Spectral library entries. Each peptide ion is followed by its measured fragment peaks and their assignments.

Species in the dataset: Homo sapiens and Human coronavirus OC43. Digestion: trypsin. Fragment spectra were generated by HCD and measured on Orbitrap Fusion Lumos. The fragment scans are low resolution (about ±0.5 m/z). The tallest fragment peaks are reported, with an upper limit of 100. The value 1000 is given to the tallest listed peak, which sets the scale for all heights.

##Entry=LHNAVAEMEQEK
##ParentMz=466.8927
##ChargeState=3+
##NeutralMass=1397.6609
#mz	Abund	Ion
129.2	151	y(1)-H2O+
130.2	91
136.1	183
143.2	53
147.2	124	y(1)+
157.2	38
167.1	39
171.2	49
173.2	143
175.2	57
183.2	38
185.2	57
187.3	882
188.3	539
189.2	184
190.2	44
200.2	63
201.2	190
202.2	61
215.2	299
216.2	221
217.2	91
218.5	40
240.2	61
243.2	48
245.8	59
249.2	82
251.2	125	b(2)+
252.2	39
254.3	124
258.2	113
276.3	53	y(2)+
286.3	58
287.2	58
289.7	41
327.2	38
332.8	55
342.2	60
343.2	63
344.2	47
351.2	81
358.1	48
359.3	114
360.2	122
361.3	88
365.2	92	b(3)+
386.3	53
387.2	69
389.2	41
404.3	52	y(3)+
407.6	114
412.3	48
418.4	46
422.3	38
436.3	298	b(4)+
437.3	61	b(4)+ M+1
449.3	60
455.1	57
458.0	55
461.3	354	parent-H2O+++
464.0	148
507.3	60
515.3	144	y(4)-H2O+
516.3	229	y(4)-NH3+
517.3	242	b(5)-H2O+
518.3	214
519.3	50
528.6	136
533.2	135	y(4)+
534.2	39	y(4)+ M+1
535.3	149	b(5)+
536.3	48	b(5)+ M+1
561.7	69
564.1	41
568.6	149
590.3	41
592.6	156
606.3	84	b(6)+
618.1	62
619.2	43
620.4	51
635.7	41
636.4	47
645.2	105
646.3	196	y(5)-H2O+
647.3	244	y(5)-NH3+
664.3	220	y(5)+
665.3	70	y(5)+ M+1
690.4	50
715.4	65
716.4	275
717.4	660	b(7)-H2O+
718.4	1000
719.4	152
732.4	69
733.5	135
735.4	42	b(7)+
775.4	70
793.4	116	y(6)+
864.5	101	y(7)+
Est. probability: 99%

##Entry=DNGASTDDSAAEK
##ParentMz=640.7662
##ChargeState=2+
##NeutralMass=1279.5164
#mz	Abund	Ion
129.1	293
130.2	205
147.2	223	y(1)+
169.0	128
188.1	157
216.1	157
226.3	180
230.1	151	b(2)+
244.1	245
258.1	137
261.3	253
269.3	169
276.2	141	y(2)+
287.1	401	b(3)+
293.3	147
294.2	241
295.2	241
327.2	157
347.2	352	y(3)+
348.3	430
349.3	276
363.4	152
375.8	184
380.1	359
381.1	592
382.2	130
385.0	257
386.7	171
396.4	160
416.0	173
417.4	154
418.1	149
419.2	127
435.9	232
441.1	231
442.5	305
446.3	129
455.1	181
459.7	238
472.1	167
475.3	207
476.6	171
477.3	155
483.0	172
485.4	203
486.9	334
488.1	144
491.1	127
494.1	166
504.4	177
505.1	164
509.1	166
511.1	194
513.0	141
514.7	254
519.8	166
522.3	163
537.4	172
538.6	140
542.6	173
544.6	154
551.7	260
553.7	206
560.1	258
564.0	214
569.5	127
572.2	133
574.7	191
578.2	130
579.4	157
581.0	201
582.9	411
584.9	127
587.9	196
588.8	171
589.8	126
591.9	1000
593.4	186
597.0	127
601.8	168
615.0	132
616.9	141
620.4	146	y(6)+
623.3	539
624.6	135
632.2	232
632.8	198
647.5	231
735.1	204
736.1	166
777.2	151
807.4	172
887.9	154
903.0	128
917.4	266	b(10)-NH3+
923.5	900	y(9)+
924.6	188	y(9)+ M+1
994.6	241	y(10)+
1051.3	155
1052.2	161
Est. probability: 99%